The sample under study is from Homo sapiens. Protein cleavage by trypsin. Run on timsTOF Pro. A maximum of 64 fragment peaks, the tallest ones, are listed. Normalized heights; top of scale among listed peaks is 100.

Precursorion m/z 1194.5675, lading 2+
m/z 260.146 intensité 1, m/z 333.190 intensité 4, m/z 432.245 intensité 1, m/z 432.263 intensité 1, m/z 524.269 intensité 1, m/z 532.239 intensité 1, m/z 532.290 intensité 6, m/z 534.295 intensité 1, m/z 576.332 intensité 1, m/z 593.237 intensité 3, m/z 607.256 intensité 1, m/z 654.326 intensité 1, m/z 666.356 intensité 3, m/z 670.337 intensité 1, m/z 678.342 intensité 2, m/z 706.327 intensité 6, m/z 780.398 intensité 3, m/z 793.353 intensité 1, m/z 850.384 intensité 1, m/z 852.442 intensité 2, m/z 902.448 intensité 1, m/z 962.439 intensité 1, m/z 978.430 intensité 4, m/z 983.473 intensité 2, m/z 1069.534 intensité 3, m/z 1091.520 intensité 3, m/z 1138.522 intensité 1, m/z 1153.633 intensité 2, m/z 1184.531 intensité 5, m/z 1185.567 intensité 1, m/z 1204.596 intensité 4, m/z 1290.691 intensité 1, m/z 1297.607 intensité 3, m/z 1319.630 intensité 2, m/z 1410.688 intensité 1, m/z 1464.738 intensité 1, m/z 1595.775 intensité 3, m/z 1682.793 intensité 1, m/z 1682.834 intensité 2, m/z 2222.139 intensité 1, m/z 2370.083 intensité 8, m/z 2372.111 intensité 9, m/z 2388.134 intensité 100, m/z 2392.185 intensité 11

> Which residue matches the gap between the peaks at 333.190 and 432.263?
Observed difference: 99.073. Matching residue: valine (V). Residue mass: 99.068.

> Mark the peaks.
333.190 y3+, 432.263 y4+, 666.356 y6+, 780.398 y7+, 1184.531 y11+, 1297.607 y12+, 1410.688 y13+, 1595.775 y15+, 1682.834 y16+, 607.256 b5+, 706.327 b6+, 793.353 b7+, 850.384 b8+, 978.430 b9+, 1091.520 b10+, 1204.596 b11+, 1319.630 b12+, 260.146 a2+, 1185.567 prec-H2O++, 2388.134 prec+

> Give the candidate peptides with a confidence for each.
  LC(pam)DFGVSGQLIDSMANSFVGTR	almost certain, 99%

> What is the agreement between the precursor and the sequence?
theoretical_mz=1194.5698; error=-1.9 ppm.

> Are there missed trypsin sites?
None were missed.

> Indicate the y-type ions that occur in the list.
y3, y4, y6, y7, y11, y12, y13, y15 and y16.

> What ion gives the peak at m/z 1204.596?
Ion b11+ is the peak at m/z 1204.596: the first 11 residues (LCDFGVSGQLI), charge 1+.